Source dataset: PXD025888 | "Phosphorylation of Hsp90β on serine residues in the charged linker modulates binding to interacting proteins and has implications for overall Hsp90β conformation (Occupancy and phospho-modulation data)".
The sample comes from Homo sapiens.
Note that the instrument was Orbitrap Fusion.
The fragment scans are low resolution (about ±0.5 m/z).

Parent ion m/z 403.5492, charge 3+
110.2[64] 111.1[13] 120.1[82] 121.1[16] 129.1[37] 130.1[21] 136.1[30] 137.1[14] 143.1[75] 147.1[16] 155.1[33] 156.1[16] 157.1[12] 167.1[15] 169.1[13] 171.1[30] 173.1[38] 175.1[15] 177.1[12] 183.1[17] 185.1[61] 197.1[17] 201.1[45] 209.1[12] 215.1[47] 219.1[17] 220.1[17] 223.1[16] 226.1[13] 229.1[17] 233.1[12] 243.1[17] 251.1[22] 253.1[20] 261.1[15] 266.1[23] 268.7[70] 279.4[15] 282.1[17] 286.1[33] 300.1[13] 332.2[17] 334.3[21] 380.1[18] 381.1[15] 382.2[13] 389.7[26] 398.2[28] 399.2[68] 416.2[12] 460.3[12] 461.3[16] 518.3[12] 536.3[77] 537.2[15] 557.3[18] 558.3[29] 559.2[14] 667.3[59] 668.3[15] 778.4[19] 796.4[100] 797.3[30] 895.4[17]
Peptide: IEAVEMHLTR(+10.01)
Confidence: 0.99
Not ruled out: none
Modifications: a heavy SILAC label on R10
Precursor error: -0.1 ppm
Matched intensity: 41%
From protein: General transcription factor 3C polypeptide 4 (GTF3C4, Q9UKN8)
Observed mass: 1207.626 Da
Assigned peaks: 110.2 imm H, 167.1 y1-H2O, 185.1 y1, 215.1 a2, 243.1 b2, 268.7 y4++, 286.1 y2, 334.3 y5++, 399.2 y3, 518.3 y4-H2O, 536.3 y4, 537.2 y4 13C, 667.3 y5, 668.3 y5 13C, 796.4 y6, 797.3 y6 13C, 895.4 y7